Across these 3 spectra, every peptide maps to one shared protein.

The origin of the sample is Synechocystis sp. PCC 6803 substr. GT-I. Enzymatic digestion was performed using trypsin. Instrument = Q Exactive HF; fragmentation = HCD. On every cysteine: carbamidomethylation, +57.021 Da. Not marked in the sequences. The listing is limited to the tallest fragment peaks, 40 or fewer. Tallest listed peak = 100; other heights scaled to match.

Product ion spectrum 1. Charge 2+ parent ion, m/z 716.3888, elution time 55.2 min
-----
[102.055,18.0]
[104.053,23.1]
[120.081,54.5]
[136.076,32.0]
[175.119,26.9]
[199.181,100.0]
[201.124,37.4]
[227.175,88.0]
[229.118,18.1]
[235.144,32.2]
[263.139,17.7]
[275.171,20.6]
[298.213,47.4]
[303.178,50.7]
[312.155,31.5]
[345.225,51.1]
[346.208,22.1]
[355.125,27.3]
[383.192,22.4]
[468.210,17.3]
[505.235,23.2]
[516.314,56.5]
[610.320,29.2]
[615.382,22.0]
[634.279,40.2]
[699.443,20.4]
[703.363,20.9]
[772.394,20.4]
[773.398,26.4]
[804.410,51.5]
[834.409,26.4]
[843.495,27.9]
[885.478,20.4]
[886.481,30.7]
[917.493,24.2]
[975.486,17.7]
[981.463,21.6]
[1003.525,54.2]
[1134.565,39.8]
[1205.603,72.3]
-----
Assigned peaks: y2 +QK 275.171, y3 +A 346.208, y5 +GL 516.314, y6 +V 615.382, y8 +DL 843.495, y9 +C 1003.525, y10 +M 1134.565, y11 +A 1205.603, b2 +IL 227.175, b3 +A 298.213, a2 199.181, internal DL-CO 201.124, internal DL 229.118, imm. M 104.053
Peptide: ILAMCDLVGLAQK, probability 99%

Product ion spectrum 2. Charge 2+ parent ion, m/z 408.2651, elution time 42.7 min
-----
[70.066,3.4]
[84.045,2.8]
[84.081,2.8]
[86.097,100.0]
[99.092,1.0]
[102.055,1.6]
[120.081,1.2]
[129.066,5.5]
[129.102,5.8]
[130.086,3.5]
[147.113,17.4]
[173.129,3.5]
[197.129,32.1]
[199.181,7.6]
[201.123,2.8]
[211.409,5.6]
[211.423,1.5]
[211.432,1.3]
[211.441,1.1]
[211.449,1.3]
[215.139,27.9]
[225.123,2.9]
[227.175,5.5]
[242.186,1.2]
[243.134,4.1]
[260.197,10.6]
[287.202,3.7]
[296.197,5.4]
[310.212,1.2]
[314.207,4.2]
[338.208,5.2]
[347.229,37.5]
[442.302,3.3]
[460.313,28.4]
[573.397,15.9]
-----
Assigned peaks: y1 +K 147.113, y2 +L 260.197, y3 +S 347.229, y4 +L 460.313, y5 +I 573.397, y5++ 287.202, b2 +EI 243.134, y1-H2O 129.102, y1-NH3 130.086, y2-H2O 242.186, y4-H2O 442.302, b2-H2O 225.123, b3-H2O 338.208, a1 102.055, a2 215.139, internal LS-CO 173.129, internal II-CO 199.181, internal LS 201.123, internal II 227.175, internal ILS-H2O 296.197, internal ILS 314.207, imm. E-H2O 84.045, imm. K-NH3 84.081, imm. L/I 86.097
Peptide: EIILSLK, probability 99%

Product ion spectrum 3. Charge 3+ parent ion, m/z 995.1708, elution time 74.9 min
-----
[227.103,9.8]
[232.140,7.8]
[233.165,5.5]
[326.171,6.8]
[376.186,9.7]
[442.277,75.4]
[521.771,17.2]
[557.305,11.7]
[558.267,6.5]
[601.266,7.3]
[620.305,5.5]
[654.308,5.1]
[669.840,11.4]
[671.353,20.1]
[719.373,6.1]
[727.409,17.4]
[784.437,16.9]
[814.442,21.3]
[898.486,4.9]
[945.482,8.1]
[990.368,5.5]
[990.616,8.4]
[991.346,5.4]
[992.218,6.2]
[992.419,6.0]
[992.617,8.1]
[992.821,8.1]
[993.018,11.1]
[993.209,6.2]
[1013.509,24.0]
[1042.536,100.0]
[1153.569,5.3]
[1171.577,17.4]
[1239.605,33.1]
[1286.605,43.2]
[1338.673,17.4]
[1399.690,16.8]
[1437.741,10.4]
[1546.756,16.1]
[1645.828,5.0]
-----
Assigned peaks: y2 +GR 232.140, y4 +PL 442.277, y5 +D 557.305, y7 +GL 727.409, y8 +S 814.442, y9 +M 945.482, y10 +P 1042.536, y10++ 521.771, y11 +E 1171.577, y12 +D 1286.605, y13 +L 1399.690, y14 +F 1546.756, y15 +V 1645.828, b6 558.267, b7 +L 671.353, b8 +I 784.437, b9 +N 898.486, b10 +D 1013.509, b12 +PE 1239.605, b13 +V 1338.673, b14 +V 1437.741, y11-H2O 1153.569, internal PE 227.103, internal PEV 326.171, internal FLD 376.186, internal PMSGLD 601.266
Peptide: VGMAQALINDPEVVFLDEPMSGLDPLGR, probability 99%

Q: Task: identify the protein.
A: Uncharacterized ABC transporter ATP-binding protein sll0415 (sll0415, P22040).

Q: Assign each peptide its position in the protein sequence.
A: ILAMCDLVGLAQK (164-176), VGMAQALINDPEVVFLDEPMSGLDPLGR (194-221), EIILSLK (226-232).

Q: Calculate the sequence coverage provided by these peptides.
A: 48 of 354 residues; coverage 14%.